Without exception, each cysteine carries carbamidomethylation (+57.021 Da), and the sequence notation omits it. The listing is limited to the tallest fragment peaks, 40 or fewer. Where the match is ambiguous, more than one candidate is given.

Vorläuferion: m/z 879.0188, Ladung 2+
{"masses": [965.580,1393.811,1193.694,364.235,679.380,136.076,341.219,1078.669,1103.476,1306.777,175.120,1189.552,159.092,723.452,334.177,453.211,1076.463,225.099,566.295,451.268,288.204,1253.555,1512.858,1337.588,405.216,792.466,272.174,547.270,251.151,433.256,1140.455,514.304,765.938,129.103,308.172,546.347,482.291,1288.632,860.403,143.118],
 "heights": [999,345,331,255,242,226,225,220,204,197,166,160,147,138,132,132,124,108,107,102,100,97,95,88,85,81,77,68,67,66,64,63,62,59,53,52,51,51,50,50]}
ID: ILHSIDIPAAVLPEIR, confident
Modifications: none | Precursor mass error: -0.9 ppm | Matched intensity: 62% | Backbone bonds with an ion: 9 of 15 | Species: Streptomyces rimosus | Neutral mass: 1756.023 Da | Order not shown by the fragments: P8-L12, P13-E14
Peaks accounted for: y1 = 175.120, int(HS) = 225.099, int(LH) = 251.151, y2 = 288.204, b3 = 364.235, b4-H2O = 433.256, b4 = 451.268, int(HSID) = 453.211, y4 = 514.304, b5-H2O = 546.347, b6 = 679.380, y14^2 = 765.938, b7 = 792.466, y9 = 965.580, y10 = 1078.669, y11 = 1193.694, y12 = 1306.777, y13 = 1393.811, y14-H2O = 1512.858

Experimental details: The sample derives from Streptomyces rimosus subsp. rimosus. Sample conditions: material: cells. Cleavage enzyme: trypsin. Acquisition was done on Q Exactive HF. Fragments with a clear isotope pattern were recalculated as singly charged ions.